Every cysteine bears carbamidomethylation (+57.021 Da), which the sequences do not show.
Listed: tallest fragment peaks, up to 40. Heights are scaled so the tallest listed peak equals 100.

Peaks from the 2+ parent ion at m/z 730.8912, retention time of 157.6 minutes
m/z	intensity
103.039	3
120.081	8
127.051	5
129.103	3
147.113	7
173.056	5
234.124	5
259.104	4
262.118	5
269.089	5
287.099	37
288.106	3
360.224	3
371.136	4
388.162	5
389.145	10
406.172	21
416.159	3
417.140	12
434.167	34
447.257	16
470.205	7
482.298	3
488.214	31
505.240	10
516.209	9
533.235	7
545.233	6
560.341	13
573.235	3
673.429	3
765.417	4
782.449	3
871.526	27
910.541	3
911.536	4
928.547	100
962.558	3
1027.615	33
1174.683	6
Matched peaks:
147.113: y1
360.224: y3
447.257: y4
560.341: y5
673.429: y6
871.526: y8
928.547: y9
1027.615: y10
1174.683: y11
173.056: b2
287.099: b3
434.167: b4
533.235: b5
129.103: y1-H2O
910.541: y9-H2O
269.089: b3-H2O
416.159: b4-H2O
417.140: b4-NH3
516.209: b5-NH3
573.235: b6-NH3
259.104: a3
406.172: a4
505.240: a5
234.124: internal NF-CO
262.118: internal NF
120.081: imm(F)
911.536: y9-H2O iso1
Best candidate: N(+0.98)GNFVGPTIISNVK (confidence 95%)
Modifications: deamidation on N1 | Explained intensity: 82% | Cleavages seen: 10 of 13 | Organism: Homo sapiens | Observed mass: 1459.768 Da | Stretches of unproven order: N1-G2, P7-T8, N12-V13

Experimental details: The specimen is from Homo sapiens. Recorded for this sample: method: Q Exactive, LC-MS/MS. Peptide fragmentation: HCD.